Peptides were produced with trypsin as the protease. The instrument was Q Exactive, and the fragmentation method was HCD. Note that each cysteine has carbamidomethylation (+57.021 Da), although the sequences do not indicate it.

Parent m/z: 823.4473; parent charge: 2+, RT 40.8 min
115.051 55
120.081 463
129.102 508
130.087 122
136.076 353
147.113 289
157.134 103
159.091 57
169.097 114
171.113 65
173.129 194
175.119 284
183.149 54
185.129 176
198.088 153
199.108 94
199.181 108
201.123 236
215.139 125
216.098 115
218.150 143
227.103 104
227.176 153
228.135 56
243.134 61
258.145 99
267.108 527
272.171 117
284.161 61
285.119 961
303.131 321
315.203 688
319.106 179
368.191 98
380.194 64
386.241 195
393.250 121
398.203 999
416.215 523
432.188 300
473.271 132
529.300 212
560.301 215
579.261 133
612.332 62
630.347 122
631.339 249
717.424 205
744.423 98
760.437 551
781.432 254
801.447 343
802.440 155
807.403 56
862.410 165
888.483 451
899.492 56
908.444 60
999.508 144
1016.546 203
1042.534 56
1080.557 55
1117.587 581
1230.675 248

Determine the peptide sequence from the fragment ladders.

The precursor has m/z 823.4473 and charge 2+, which gives a neutral mass of 1644.880 Da.

In the y series, reading runs from the C-terminus and begins at water plus a proton (19.018):
y1 147.113: +128.095 = K
y2 218.150: +71.037 = A
y3 315.203: +97.053 = P
y4 386.241: +71.038 = A
y5 473.271: +87.030 = S
y6 560.301: +87.030 = S
y7 631.339: +71.038 = A
y8 744.423: +113.084 = L/I
y9 801.447: +57.024 = G
y10 888.483: +87.036 = S
y11 1016.546: +128.063 = Q
y12 1117.587: +101.041 = T
y13 1230.675: +113.088 = L/I
From the last y ion to the whole peptide (MH+): 415.21 = an unread stretch

Stepping through the b ions from the N-terminus, beginning from a proton (1.007):
b? 115.051: +114.044 = tentatively N, or G + G
b? 216.098: +101.047 = T
b? 303.131: +87.033 = S
b? 416.215: +113.084 = L/I
b? 529.300: +113.085 = L/I
b? 630.347: +101.047 = T

Putting the steps together: [114.044 Da]TSLLTQSGLASSAPAK. This is not a full sequence. Any L could be I.

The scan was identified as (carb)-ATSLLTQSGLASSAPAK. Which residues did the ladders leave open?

- (carb)-A: calculated 114.043, observed 114.044
Peptide mass: 1644.868 Da (calculated).

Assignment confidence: 0.90
Fragment ions: b4-18 = 398.203 | b3-18 = 285.119 | y3 = 315.203 | y12 = 1117.587 | b4 = 416.215 | y1-18 = 129.102 | y10 = 888.483 | y9 = 801.447 | b3 = 303.131 | y1 = 147.113 | y7 = 631.339 | y13 = 1230.675 | y2-17 = 201.123 | y6 = 560.301 | b5 = 529.300 | y11 = 1016.546 | y4 = 386.241 | int. LA = 185.129 | int. LL = 227.176 | b2-18 = 198.088 | y11-17 = 999.508 | y2 = 218.150 | y5 = 473.271 | int. LT = 215.139 | b6 = 630.347 | y1-17 = 130.087 | b2 = 216.098 | int. AP = 169.097 | int. LL-28 = 199.181 | int. LA-28 = 157.134 | int. SGL = 258.145 | y8 = 744.423 | int. GL = 171.113 | b6-18 = 612.332 | b1 = 115.051